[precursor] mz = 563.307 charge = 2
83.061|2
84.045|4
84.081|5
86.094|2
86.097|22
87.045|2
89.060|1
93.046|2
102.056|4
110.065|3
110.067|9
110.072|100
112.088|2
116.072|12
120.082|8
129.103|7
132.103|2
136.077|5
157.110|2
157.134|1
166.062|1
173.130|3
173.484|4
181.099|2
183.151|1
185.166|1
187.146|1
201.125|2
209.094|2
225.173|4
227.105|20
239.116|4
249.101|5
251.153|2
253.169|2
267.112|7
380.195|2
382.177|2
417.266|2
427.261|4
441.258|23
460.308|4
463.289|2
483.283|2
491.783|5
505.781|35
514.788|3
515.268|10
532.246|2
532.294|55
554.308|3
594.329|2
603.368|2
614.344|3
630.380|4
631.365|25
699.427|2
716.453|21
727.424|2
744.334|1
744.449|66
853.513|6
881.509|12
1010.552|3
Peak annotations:
  116.072 y1+ +P
  382.177 y3+ +HE
  594.329 y5+ +VL
  417.266 b3+ +RLF
  532.294 b4+ +D
  631.365 b5+ +V
  744.449 b6+ +L
  881.509 b7+ +H
  441.258 b7++
  1010.552 b8+ +E
  505.781 b8++
  227.105 y2-H2O+
  253.169 b2-NH3+
  515.268 b4-NH3+
  727.424 b6-NH3+
  603.368 a5+
  716.453 a6+
  853.513 a7+
  554.308 parent-H2O++
  239.116 HE-CO internal
  249.101 HE-H2O internal
  251.153 LH internal
  267.112 HE internal
  380.195 LHE internal
  84.045 imm. E-H2O
  86.097 imm. L/I
  102.056 imm. E
  110.072 imm. H
  112.088 imm. R-NH3
  120.082 imm. F
Hits:
  RLFDVLHEP 99%
Elemental formula: C52H80N14O14
Cleavages seen: 6 of 8
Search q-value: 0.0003
Protein: DNA excision repair protein ERCC-1 (ERCC1, P07992)
Protein positions: 284-292
Species: Homo sapiens
Observed mass: 1124.599 Da
Residues the ladder does not order: R1-F3

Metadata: Sample source (organism): Homo sapiens. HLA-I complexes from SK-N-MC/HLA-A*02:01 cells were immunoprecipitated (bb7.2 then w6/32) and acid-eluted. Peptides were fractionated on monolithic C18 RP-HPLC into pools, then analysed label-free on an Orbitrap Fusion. Take into account that no protease digestion was applied to these peptides. Spectra were acquired by HCD fragmentation; the instrument was Orbitrap Fusion.